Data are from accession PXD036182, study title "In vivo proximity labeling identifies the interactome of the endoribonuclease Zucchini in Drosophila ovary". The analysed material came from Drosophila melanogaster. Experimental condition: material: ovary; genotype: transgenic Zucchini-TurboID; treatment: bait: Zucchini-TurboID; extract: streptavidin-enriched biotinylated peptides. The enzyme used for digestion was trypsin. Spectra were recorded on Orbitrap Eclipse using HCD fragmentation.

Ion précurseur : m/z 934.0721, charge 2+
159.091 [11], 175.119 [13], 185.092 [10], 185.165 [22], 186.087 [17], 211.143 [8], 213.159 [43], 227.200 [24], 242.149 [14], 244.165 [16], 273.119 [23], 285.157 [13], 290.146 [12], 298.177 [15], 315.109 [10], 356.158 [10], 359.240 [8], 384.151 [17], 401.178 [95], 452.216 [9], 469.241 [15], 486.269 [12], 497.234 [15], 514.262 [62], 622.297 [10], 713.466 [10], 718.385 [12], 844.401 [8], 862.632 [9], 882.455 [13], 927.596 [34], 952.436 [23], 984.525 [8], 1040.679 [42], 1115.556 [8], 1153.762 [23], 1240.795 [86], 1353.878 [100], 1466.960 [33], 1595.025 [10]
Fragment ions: y(1) +R = 175.12, y(3) +LA = 359.24, y(6) +QIL = 713.47, y(8) +TL = 927.60, y(9) +I = 1040.68, y(10) +L = 1153.76, y(11) +S = 1240.80, y(12) +I = 1353.88, y(13) +I = 1466.96, y(14) +Q = 1595.03, b(2) +(cam)-TN = 273.12, b(3) +Q = 401.18, b(4) +I = 514.26, b(3)-NH3 = 384.15, b(4)-NH3 = 497.23, a(4) = 486.27, QI internal = 242.15
Possible sequences:
1. (cam)-TNQIISLITLQILLAR [about even]